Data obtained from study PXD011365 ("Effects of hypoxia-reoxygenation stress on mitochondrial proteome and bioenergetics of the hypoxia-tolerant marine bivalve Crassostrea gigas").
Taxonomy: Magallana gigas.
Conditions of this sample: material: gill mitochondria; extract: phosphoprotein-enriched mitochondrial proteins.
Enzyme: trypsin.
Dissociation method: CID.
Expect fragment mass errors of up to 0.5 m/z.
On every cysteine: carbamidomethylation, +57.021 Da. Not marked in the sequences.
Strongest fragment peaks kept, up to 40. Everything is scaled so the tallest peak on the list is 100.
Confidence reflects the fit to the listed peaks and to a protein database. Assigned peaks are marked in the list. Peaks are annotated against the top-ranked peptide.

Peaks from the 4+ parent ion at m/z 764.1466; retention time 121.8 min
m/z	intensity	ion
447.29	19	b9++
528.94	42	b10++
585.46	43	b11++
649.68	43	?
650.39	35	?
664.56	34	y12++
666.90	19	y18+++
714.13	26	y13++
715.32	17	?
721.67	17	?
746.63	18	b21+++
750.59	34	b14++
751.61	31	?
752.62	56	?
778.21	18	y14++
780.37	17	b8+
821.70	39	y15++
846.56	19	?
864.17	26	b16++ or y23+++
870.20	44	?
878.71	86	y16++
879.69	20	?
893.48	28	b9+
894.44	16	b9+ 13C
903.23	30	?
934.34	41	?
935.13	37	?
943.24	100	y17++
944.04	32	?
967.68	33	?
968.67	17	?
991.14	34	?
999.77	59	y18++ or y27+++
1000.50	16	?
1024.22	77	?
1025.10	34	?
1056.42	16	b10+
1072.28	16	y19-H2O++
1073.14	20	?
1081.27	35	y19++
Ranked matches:
  GHGDPNAMLYLENSQVPTALKETEVLVK | 0.90
Molecular formula: C134H217N35O44S | Monoisotopic mass: 3052.5539 Da | Mass error: +1.1 ppm | Measured neutral mass: 3052.557 Da | Order not fixed by the main ion series: G1-M8, P17-K21, E22-K28